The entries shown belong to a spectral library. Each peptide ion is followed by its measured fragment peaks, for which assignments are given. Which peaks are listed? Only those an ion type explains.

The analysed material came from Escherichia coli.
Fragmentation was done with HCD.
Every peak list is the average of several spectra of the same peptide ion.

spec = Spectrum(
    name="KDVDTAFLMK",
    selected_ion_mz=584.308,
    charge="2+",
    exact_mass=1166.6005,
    peaks=[(101.108, 9, "a1+"), (104.053, 14, "M immonium"), (120.081, 55, "F immonium"), (129.102, 100, "y1-H2O+"), (130.086, 31, "y1-NH3+"), (147.113, 60, "y1+"), (226.119, 19, "b2-H2O+"), (227.101, 10, "b2-NH3+"), (244.129, 8, "b2+"), (278.151, 23, "y2+"), (575.299, 16, "prec-H2O++"), (575.799, 27, "prec-NH3++"), (710.390, 8, "y6+"), (777.372, 16, "b7+"), (825.415, 14, "y7+"), (890.457, 19, "b8+"), (1021.508, 13, "b9+"), (1039.510, 39, "y9+")]
)
ID confidence: very high, 99%

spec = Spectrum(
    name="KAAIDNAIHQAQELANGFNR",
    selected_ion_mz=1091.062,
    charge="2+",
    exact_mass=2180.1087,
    peaks=[(175.120, 21, "y1+"), (493.257, 8, "y4+"), (499.291, 22, "b5+"), (607.299, 8, "y5+"), (678.337, 14, "y6+"), (684.374, 17, "b7+"), (791.423, 18, "y7+"), (797.455, 27, "b8+"), (841.930, 9, "y15++"), (920.464, 10, "y8+"), (991.503, 12, "y18++"), (1027.020, 13, "y19++"), (1048.532, 12, "y9+"), (1082.072, 51, "prec-H2O++"), (1082.561, 100, "prec-NH3++"), (1119.559, 32, "y10+"), (1230.606, 8, "y11-NH3+"), (1247.618, 30, "y11+"), (1384.680, 65, "y12+"), (1497.764, 15, "y13+"), (1682.864, 22, "y15+"), (1797.872, 11, "y16+"), (2007.025, 9, "b19+")]
)
ID confidence: very high, 99%

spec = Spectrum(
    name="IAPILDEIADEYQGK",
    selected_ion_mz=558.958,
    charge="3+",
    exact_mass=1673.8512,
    peaks=[(129.102, 71, "y1-H2O+"), (130.086, 17, "y1-NH3+"), (136.076, 57, "Y immonium"), (147.113, 25, "y1+"), (157.134, 46, "a2+"), (185.129, 40, "b2+"), (204.135, 34, "y2+"), (282.181, 17, "b3+"), (314.181, 14, "y3-H2O+"), (315.165, 29, "y3-NH3+"), (316.115, 15, "internal ADE"), (324.228, 21, "internal PIL"), (332.193, 28, "y3+"), (395.267, 14, "b4+"), (439.256, 55, "internal PILD"), (495.255, 39, "y4+"), (568.298, 59, "internal PILDE"), (606.292, 13, "y5-H2O+"), (624.298, 41, "y5+"), (681.384, 24, "internal PILDEI"), (739.325, 82, "y6+"), (810.364, 100, "y7+")]
)
ID confidence: very high, 99%

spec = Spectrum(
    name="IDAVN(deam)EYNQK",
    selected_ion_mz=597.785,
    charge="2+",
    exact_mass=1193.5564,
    peaks=[(84.045, 5, "E-H2O immonium"), (84.081, 17, "K-NH3 immonium"), (86.097, 100, "L/I immonium"), (87.056, 2, "N immonium"), (101.071, 8, "Q immonium"), (102.055, 4, "E immonium"), (129.102, 29, "y1-H2O+"), (130.086, 8, "y1-NH3+"), (136.076, 16, "Y immonium"), (143.118, 17, "internal AV-CO"), (147.113, 14, "y1+"), (159.077, 2, "internal DA-CO"), (171.113, 5, "internal AV"), (187.071, 5, "internal DA"), (201.123, 25, "a2+"), (217.082, 3, "internal N(deam)E-CO"), (229.118, 76, "b2+"), (243.109, 3, "internal NQ"), (245.077, 4, "internal N(deam)E"), (257.161, 3, "y2-H2O+"), (258.145, 8, "y2-NH3+"), (275.171, 7, "y2+"), (278.114, 2, "internal YN"), (300.155, 53, "b3+"), (372.188, 5, "y3-NH3+"), (389.214, 12, "y3+"), (406.172, 2, "internal YNQ"), (408.140, 2, "internal N(deam)EY"), (522.183, 3, "internal N(deam)EYN"), (535.249, 3, "y4-NH3+"), (552.277, 16, "y4+"), (681.320, 15, "y5+"), (779.317, 8, "y6-NH3+"), (796.346, 66, "y6+"), (895.415, 17, "y7+"), (966.452, 19, "y8+"), (1081.479, 18, "y9+")]
)
ID confidence: very high, 99%

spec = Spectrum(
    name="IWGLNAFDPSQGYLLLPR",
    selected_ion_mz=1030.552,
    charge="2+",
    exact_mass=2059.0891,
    peaks=[(143.119, 3, "internal GL-CO"), (159.093, 8, "W immonium"), (171.114, 4, "internal GL"), (175.120, 10, "y1+"), (183.151, 6, "internal LP-CO"), (211.146, 6, "internal LP"), (228.136, 6, "internal LN"), (244.109, 3, "internal WG"), (272.175, 31, "y2+"), (285.158, 6, "internal GLN"), (299.173, 4, "internal LNA"), (300.173, 12, "b2+"), (334.142, 4, "internal AFD"), (356.195, 6, "internal GLNA"), (357.194, 27, "b3+"), (385.259, 12, "y3+"), (471.236, 4, "internal WGLN"), (498.342, 5, "y4+"), (567.296, 7, "b5-NH3+"), (572.339, 3, "y10++"), (584.323, 4, "b5+"), (611.431, 4, "y5+"), (638.339, 6, "b6-NH3+"), (655.362, 4, "b6+"), (802.433, 3, "b7+"), (831.516, 8, "y7+"), (917.459, 4, "b8+"), (959.567, 3, "y8+"), (1046.600, 4, "y9+"), (1143.661, 100, "y10+"), (1258.689, 29, "y11+"), (1405.758, 26, "y12+"), (1476.795, 15, "y13+"), (1590.838, 19, "y14+"), (1760.953, 11, "y16+")]
)
ID confidence: very high, 99%